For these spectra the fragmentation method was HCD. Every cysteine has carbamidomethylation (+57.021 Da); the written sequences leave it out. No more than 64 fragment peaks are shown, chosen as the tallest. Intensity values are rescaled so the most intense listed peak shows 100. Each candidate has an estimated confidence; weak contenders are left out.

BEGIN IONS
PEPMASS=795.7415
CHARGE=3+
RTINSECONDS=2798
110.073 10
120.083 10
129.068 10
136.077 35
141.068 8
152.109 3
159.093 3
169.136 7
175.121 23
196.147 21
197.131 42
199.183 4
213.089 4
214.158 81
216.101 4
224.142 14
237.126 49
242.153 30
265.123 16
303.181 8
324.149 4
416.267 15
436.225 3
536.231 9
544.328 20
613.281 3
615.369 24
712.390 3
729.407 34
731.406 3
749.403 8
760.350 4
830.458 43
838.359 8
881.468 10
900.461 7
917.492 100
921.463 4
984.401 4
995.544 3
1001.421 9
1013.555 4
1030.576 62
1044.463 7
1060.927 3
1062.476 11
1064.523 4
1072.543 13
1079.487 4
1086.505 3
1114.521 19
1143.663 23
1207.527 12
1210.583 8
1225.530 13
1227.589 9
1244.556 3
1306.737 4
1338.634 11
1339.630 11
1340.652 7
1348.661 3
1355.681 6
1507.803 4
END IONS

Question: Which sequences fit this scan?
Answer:
1. QLPDWHTNSYLLSTNAQLQR [0.99]

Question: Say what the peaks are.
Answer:
917.49,y8+
214.16,a2+
1030.58,y9+
830.46,y7+
136.08,Y immonium
729.41,y6+
242.15,b2+
615.37,y5+
175.12,y1+
1143.66,y10+
544.33,y4+
416.27,y3+
224.14,b2-H2O+
1072.54,y18++
1062.48,b9-NH3+
1339.63,b11-NH3+ isotope
1338.63,b11-NH3+
110.07,H immonium
536.23,internal PDWH
303.18,y2+
900.46,y8-NH3+
1306.74,y11+
213.09,internal PD
324.15,internal WH
1507.80,y13+
760.35,b6-NH3+
921.46,b16++
1013.56,y9-NH3+
216.10,internal TN
159.09,W immonium
613.28,b10-NH3++
712.39,y6-NH3+
436.23,b4-H2O+